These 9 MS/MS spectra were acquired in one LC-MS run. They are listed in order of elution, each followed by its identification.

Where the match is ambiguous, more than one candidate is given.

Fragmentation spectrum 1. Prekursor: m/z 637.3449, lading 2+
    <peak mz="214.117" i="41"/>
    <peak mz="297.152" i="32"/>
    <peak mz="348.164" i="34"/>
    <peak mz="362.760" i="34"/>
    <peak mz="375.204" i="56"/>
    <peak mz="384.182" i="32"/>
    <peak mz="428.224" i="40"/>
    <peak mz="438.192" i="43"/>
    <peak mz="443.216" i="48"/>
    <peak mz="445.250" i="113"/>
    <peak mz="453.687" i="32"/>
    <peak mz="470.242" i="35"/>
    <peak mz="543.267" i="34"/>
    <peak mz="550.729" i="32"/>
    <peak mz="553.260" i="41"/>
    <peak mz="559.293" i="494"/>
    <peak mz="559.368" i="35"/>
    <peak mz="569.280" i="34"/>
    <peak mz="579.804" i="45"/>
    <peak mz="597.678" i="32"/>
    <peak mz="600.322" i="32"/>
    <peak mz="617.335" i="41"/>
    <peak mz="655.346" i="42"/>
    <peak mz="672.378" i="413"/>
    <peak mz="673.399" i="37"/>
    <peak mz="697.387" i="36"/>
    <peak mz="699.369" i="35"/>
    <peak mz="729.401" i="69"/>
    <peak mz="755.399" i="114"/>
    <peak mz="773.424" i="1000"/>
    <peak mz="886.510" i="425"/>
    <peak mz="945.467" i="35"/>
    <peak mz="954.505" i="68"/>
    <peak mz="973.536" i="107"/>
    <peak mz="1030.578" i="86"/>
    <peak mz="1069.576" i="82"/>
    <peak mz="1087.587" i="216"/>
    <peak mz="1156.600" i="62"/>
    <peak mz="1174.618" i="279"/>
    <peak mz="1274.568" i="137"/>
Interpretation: VSGGSLTLNNVGR
ID confidence: very strong
Modified residues: none; Monoisotopic mass: 1272.6786 Da; Error: -2.6 ppm; Residues whose order the peaks leave open: N10-R13
Annotated peaks: int NV 214.117 | y4-NH3 428.224 | y4 445.250 | y5 559.293 | y6-NH3 655.346 | y6 672.378 | b8-H2O 697.387 | y7 773.424 | y8 886.510 | y9 973.536 | y11-H2O 1069.576 | y11 1087.587 | y12-H2O 1156.600 | y12 1174.618

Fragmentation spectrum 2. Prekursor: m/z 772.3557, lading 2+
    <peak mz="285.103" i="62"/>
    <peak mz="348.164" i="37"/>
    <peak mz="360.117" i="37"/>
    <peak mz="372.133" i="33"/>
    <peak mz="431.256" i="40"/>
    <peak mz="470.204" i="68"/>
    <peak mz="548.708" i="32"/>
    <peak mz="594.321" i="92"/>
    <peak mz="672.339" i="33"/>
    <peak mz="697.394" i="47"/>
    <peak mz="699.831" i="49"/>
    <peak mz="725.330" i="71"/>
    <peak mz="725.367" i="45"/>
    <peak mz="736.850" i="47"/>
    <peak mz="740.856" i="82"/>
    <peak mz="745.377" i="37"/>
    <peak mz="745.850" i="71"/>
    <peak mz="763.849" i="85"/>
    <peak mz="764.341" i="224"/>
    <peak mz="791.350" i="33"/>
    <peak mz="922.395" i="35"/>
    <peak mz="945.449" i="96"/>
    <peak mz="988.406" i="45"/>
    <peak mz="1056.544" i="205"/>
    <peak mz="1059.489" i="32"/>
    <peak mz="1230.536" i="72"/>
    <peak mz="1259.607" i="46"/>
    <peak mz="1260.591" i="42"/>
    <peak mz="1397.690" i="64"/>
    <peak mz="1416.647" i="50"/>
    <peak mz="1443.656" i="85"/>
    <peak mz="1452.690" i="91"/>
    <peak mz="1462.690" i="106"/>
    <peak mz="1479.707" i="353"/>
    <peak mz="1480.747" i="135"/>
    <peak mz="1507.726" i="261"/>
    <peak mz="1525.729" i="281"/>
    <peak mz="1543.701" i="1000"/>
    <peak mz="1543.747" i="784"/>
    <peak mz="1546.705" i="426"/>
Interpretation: M[Oxidation]HSLNGYMYGNLK
ID confidence: strong
Modified residues: oxidation on M1; Monoisotopic mass: 1542.6959 Da; Error: +0.6 ppm; Residues whose order the peaks leave open: M1-H2, G6-Y7, G10-K13
Annotated peaks: b2 285.103 | b3 372.133 | y4 431.256 | b9-NH3++ 548.708 | y5 594.321 | y6 725.367 | precursor-NH3++ 763.849 | y8 945.449 | y9 1059.489 | y11 1259.607 | precursor 1543.701

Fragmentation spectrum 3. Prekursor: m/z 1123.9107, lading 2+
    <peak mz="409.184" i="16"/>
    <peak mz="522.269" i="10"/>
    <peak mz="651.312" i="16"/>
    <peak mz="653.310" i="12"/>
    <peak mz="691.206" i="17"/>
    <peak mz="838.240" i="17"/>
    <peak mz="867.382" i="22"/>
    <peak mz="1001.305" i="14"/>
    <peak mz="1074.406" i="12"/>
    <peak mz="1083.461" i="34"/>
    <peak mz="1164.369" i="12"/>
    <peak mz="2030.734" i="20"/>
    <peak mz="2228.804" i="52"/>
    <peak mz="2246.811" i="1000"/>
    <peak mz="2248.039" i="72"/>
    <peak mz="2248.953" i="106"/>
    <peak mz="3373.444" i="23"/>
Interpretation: SEDDDEM[Oxidation]YYTDSEEIM[Oxidation]SR
ID confidence: strong
Modified residues: oxidation on M7 and oxidation on M16; Monoisotopic mass: 2245.8151 Da; Error: -3.7 ppm; Residues whose order the peaks leave open: S1-E2, D3-E6, T10-D11, S12-E13, M16-R18
Annotated peaks: y3 409.184 | y4 522.269 | y5 651.312 | b6 691.206 | b7 838.240 | y7 867.382 | b8 1001.305 | y9 1083.461 | b9 1164.369 | y16 2030.734 | precursor 2246.811

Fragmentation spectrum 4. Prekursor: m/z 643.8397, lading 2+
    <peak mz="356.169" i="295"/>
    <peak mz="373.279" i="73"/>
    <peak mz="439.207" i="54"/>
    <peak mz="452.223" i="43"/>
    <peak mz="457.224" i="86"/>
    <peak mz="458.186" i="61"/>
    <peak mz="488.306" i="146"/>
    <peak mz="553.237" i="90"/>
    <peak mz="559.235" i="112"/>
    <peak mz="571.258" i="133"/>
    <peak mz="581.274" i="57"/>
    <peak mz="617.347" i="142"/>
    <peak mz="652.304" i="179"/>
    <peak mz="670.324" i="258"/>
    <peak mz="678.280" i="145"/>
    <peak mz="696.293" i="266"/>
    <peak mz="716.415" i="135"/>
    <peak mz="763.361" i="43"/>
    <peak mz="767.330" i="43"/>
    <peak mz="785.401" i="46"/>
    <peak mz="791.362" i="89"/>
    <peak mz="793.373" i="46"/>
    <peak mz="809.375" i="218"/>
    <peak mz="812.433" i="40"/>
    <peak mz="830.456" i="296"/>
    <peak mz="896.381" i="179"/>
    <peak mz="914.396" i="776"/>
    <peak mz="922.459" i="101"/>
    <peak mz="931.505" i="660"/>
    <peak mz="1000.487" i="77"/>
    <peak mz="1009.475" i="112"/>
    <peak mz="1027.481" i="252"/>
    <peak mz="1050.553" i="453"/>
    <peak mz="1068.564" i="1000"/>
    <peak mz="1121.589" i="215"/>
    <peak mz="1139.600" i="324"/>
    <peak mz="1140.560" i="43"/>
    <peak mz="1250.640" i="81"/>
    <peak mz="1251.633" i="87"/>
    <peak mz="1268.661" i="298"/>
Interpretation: FAHTNVEDLLK
ID confidence: very strong
Modified residues: none; Monoisotopic mass: 1285.6667 Da; Error: -1.4 ppm; Residues whose order the peaks leave open: none
Annotated peaks: b3 356.169 | y3 373.279 | b4-H2O 439.207 | int HTNV 452.223 | int VEDL 457.224 | int NVED 458.186 | y4 488.306 | b5 571.258 | y5 617.347 | b6 670.324 | y6 716.415 | y7 830.456 | b8-H2O 896.381 | b8 914.396 | y8 931.505 | b9-H2O 1009.475 | b9 1027.481 | y9-H2O 1050.553 | y9 1068.564 | y10-H2O 1121.589 | y10 1139.600 | b10 1140.560

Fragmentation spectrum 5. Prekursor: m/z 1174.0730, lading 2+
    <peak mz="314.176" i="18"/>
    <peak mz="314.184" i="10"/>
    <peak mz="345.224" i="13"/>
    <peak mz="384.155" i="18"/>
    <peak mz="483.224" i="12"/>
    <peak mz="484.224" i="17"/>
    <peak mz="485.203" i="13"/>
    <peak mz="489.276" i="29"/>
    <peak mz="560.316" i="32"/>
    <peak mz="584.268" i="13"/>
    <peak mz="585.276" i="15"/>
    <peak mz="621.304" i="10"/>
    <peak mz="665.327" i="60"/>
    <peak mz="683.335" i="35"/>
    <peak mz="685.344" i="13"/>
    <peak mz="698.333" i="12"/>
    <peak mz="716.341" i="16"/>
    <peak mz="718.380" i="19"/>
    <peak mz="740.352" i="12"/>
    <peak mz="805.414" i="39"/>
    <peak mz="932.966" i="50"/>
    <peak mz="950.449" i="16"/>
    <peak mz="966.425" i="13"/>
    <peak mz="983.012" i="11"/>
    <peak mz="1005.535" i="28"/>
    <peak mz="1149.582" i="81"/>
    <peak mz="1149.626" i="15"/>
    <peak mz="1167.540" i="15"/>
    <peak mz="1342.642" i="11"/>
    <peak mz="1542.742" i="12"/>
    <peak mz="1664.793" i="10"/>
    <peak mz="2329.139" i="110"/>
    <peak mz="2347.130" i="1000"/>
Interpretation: GYYVTVGEETVGSSISSAAGSGIR
ID confidence: very strong
Modified residues: none; Monoisotopic mass: 2346.1339 Da; Error: -1.1 ppm; Residues whose order the peaks leave open: G1-Y3, E8-V11, G12-S13, S14-I15, S17-A18, G20-S21, G22-R24
Annotated peaks: y3 345.224 | b3 384.155 | b4 483.224 | y5 489.276 | y6 560.316 | b5 584.268 | b6-H2O 665.327 | b6 683.335 | y8 718.380 | b7 740.352 | y9 805.414 | y20++ 932.966 | y11 1005.535 | y13 1149.582 | b15 1542.742 | y18 1664.793 | precursor 2347.130

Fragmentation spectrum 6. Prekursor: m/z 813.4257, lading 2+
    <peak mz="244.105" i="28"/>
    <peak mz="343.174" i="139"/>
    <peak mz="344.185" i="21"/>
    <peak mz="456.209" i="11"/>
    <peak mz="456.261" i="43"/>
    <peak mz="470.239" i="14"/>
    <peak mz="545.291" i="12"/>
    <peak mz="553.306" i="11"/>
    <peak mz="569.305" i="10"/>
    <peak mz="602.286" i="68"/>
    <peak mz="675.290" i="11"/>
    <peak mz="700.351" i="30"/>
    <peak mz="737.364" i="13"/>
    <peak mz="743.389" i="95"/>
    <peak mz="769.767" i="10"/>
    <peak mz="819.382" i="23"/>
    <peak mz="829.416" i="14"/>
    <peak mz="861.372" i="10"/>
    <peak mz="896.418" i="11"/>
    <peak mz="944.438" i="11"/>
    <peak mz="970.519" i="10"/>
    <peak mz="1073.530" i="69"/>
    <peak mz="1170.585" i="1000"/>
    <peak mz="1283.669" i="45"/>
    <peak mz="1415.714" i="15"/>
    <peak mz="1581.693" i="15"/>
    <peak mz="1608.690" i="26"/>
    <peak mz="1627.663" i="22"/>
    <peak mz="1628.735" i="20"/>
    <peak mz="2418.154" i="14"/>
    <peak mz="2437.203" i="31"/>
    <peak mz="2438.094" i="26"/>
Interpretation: GWVIPPFQVPENSR
ID confidence: strong
Modified residues: none; Monoisotopic mass: 1624.8362 Da; Error: +0.4 ppm; Residues whose order the peaks leave open: G1-W2, P6-F7, Q8-V9, P10-R14
Annotated peaks: b2 244.105 | b3 343.174 | b4 456.261 | int PPFQ 470.239 | b5 553.306 | int PPFQV 569.305 | y5 602.286 | y7 829.416 | y9 1073.530 | y10 1170.585 | y11 1283.669

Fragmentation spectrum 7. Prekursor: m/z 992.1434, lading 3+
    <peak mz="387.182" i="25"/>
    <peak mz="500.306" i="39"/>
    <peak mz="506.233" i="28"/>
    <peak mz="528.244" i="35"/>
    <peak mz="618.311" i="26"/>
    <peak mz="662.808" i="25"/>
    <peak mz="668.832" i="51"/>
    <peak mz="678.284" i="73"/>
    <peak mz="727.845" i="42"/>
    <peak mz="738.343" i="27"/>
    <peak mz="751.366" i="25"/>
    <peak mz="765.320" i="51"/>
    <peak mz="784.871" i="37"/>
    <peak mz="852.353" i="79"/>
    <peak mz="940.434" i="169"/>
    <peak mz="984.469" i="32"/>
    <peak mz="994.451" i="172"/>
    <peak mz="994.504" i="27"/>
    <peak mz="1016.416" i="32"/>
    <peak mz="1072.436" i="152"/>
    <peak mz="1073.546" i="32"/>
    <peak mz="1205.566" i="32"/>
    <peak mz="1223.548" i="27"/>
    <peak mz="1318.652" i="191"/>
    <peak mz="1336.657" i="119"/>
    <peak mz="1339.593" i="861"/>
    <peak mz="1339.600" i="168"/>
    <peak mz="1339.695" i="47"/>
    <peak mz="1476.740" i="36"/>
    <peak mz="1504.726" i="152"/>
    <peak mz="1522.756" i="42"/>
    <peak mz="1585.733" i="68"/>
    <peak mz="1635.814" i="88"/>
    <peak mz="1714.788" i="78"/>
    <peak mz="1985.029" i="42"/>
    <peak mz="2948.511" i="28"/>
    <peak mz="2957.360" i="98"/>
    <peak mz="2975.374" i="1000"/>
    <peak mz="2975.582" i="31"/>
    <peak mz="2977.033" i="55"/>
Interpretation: LLSVSPDSSSVYTWIPAVGYSSGDAQC[Carbamidomethyl]K
ID confidence: strong
Modified residues: carbamidomethylation on C27; Monoisotopic mass: 2973.4066 Da; Error: +0.6 ppm; Residues whose order the peaks leave open: L1-S5, P6-T13, P16-V18, G19-Y20, G23-D24, A25-K28
Annotated peaks: b5 500.306 | y4 506.233 | y6 678.284 | y7 765.320 | y8 852.353 | y10 1072.436 | b13-H2O 1318.652 | b13 1336.657 | y13 1339.593 | b14-H2O 1504.726 | b14 1522.756 | b15 1635.814

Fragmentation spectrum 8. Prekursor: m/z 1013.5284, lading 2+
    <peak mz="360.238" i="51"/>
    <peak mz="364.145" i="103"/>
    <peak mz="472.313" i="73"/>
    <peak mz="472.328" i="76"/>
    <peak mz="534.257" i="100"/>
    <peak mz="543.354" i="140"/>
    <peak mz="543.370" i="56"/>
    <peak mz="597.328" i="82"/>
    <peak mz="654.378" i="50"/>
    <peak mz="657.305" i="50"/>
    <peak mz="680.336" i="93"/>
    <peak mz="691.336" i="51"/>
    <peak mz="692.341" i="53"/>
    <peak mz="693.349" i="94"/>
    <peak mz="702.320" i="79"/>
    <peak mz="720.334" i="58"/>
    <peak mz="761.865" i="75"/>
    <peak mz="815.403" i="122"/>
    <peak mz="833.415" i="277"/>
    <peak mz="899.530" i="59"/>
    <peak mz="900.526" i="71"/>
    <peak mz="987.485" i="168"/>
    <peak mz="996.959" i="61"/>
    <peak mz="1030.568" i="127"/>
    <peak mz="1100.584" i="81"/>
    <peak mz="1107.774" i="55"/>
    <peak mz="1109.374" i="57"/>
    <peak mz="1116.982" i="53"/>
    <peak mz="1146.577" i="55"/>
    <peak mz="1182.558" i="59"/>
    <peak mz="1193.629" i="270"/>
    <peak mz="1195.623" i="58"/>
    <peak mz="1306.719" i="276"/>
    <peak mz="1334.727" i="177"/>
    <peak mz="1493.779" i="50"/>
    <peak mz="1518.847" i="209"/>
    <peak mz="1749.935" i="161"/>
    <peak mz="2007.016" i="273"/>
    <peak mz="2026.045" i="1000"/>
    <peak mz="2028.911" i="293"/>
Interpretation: FESIGWLYMNEIALIAR
ID confidence: very strong
Modified residues: none; Monoisotopic mass: 2025.0394 Da; Error: +1.4 ppm; Residues whose order the peaks leave open: F1-E2, I4-G5, N10-I12, L14-R17
Annotated peaks: b3 364.145 | y4 472.328 | b5 534.257 | y5 543.354 | y10++ 597.328 | a6 692.341 | b6-H2O 702.320 | b6 720.334 | b7-H2O 815.403 | b7 833.415 | y8 899.530 | y9 1030.568 | y10 1193.629 | y11 1306.719 | y15 1749.935 | precursor 2026.045

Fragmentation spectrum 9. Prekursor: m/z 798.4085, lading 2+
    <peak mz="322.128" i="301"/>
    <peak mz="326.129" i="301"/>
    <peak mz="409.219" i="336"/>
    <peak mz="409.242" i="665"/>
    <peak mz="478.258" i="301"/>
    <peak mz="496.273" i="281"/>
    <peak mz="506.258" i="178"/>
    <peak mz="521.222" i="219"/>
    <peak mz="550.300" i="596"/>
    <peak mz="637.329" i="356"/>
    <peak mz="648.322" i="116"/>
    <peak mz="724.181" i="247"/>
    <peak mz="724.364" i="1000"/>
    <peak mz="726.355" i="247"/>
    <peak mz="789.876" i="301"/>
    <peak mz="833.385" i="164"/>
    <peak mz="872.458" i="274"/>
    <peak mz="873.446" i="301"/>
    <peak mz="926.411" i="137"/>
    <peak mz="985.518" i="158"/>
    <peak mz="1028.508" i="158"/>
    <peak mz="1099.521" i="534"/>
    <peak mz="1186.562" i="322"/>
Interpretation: QIPASDLFSSAAFGGK
ID confidence: strong
Modified residues: none; Monoisotopic mass: 1594.7991 Da; Error: +2.1 ppm; Residues whose order the peaks leave open: Q1-A4, D6-F8, A11-K16
Annotated peaks: y6 550.300 | y7 637.329 | y8 724.364 | b8 872.458 | b10-H2O 1028.508 | y11 1099.521 | y12 1186.562

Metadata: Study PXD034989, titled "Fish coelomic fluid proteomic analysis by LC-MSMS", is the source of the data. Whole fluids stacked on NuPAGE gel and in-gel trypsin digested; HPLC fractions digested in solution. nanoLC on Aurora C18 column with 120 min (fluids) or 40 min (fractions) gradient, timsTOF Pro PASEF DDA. The proteins were cleaved with trypsin. The measurements were made on timsTOF Pro.